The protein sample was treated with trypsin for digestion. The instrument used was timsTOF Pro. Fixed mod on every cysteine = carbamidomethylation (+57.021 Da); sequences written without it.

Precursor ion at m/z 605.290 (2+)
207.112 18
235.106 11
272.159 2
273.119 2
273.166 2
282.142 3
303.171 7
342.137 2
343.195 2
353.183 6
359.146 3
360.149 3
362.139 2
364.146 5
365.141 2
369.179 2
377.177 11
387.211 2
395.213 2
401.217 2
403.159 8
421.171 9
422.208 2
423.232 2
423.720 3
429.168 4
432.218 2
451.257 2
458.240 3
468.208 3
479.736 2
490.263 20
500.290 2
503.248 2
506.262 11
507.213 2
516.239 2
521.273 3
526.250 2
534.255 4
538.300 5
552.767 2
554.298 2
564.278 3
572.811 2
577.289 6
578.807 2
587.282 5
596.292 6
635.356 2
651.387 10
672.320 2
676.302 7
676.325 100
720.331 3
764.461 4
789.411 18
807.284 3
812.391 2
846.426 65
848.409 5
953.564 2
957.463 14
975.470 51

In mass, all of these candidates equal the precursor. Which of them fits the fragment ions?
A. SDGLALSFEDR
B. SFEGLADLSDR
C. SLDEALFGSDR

Choice B, SFEGLADLSDR. Matched b and y fragment ions: 0 for A, 13 for B and 2 for C.

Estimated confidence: 99%
Peak annotations:
- 207.112: a2
- 235.106: b2
- 273.119: y2-NH3
- 360.149: y3-NH3
- 364.146: b3
- 377.177: y3
- 395.213: y7(2+)
- 403.159: b4-H2O
- 421.171: b4
- 423.720: y8(2+)
- 479.736: y9-NH3(2+)
- 490.263: y4
- 506.262: a5
- 516.239: b5-H2O
- 534.255: b5
- 552.767: y10-H2O(2+)
- 587.282: b6-H2O
- 596.292: precursor-H2O(2+)
- 676.325: y6
- 720.331: b7
- 789.411: y7
- 846.426: y8
- 957.463: y9-H2O
- 975.470: y9